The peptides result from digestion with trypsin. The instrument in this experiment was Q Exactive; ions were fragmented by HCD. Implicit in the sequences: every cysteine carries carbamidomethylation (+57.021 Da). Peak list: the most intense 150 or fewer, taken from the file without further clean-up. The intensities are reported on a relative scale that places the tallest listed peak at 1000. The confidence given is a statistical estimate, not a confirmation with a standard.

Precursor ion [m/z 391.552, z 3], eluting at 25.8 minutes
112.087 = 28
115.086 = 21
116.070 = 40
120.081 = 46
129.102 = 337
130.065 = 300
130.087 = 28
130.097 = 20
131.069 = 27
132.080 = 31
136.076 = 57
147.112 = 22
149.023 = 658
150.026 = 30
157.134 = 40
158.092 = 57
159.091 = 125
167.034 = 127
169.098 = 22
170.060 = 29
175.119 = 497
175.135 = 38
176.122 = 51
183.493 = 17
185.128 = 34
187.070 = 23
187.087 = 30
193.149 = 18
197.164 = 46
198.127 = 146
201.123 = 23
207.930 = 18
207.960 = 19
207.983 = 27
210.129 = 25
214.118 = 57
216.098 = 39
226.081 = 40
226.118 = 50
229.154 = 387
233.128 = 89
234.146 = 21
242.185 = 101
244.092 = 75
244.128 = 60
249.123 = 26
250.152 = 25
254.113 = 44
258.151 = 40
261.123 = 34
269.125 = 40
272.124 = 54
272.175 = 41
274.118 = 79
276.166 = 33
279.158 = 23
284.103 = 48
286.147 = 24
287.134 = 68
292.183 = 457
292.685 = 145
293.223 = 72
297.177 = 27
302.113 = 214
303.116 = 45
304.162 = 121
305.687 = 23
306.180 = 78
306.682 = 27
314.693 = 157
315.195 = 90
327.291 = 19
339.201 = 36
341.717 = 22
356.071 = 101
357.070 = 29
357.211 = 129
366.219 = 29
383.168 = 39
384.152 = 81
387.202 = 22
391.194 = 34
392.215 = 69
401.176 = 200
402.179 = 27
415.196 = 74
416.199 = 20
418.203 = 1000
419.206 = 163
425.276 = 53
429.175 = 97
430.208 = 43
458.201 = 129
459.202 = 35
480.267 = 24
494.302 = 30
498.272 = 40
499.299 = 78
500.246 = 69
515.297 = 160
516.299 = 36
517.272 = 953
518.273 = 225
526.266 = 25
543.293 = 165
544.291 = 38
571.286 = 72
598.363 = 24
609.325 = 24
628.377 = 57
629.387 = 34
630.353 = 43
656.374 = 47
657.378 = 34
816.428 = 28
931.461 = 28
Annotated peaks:
mz,ion
175.119,y1 +R
304.162,y2 +E
418.203,y3 +N
517.272,y4 +V
630.353,y5 +I
816.428,y6 +W
931.461,y7 +D
242.185,b2 +LK
357.211,b3 +D
543.293,b4 +W
656.374,b5 +I
158.092,y1-NH3
286.147,y2-H2O
287.134,y2-NH3
401.176,y3-NH3
500.246,y4-NH3
339.201,b3-H2O
526.266,b4-NH3
515.297,a4
628.377,a5
415.196,internal DWI
430.208,internal KDW
112.087,imm. R-NH3
159.091,imm. W
176.122,y1 M+1
402.179,y3-NH3 M+1
416.199,internal DWI M+1
419.206,y3 M+1
516.299,a4 M+1
518.273,y4 M+1
657.378,b5 M+1
Likeliest peptide: LKDWIVNER
Match probability: 99%
Runners-up: none
Mods: none; Elemental formula: C53H85N15O15; Matched intensity: 43%; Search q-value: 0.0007; Measured neutral mass: 1171.634 Da; Residues the ladder does not order: L1-K2